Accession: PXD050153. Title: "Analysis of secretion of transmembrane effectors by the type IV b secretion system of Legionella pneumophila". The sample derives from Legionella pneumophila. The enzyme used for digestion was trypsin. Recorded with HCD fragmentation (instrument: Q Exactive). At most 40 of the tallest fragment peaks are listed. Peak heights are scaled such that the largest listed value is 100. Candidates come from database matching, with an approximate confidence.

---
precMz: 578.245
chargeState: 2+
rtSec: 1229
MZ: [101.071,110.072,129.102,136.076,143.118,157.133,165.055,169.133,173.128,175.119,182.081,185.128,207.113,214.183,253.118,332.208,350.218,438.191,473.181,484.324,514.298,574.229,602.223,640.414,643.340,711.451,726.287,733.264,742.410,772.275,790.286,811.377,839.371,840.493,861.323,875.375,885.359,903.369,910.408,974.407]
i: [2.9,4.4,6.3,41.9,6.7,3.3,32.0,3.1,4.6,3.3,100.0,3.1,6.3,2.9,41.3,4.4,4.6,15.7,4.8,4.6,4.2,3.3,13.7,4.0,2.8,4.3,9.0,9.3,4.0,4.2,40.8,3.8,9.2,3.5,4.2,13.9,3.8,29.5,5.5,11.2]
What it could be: {"SM(+15.99)THEMGIAY": "98%"}
Mods: oxidation on M2; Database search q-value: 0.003; Neutral mass: 1154.475 Da
Peak labels:
imm H 110.072
imm Y 136.076
int IA-CO 157.133
y1 182.081
int IA 185.128
y2 253.118
b4 473.181
a5 574.229
b5 602.223
b7-CH4SO 726.287
b6 733.264
b7-H2O 772.275
b7 790.286
b8-CH4SO 839.371
a8 875.375
b8-H2O 885.359
b8 903.369
b9-CH4SO 910.408
b9 974.407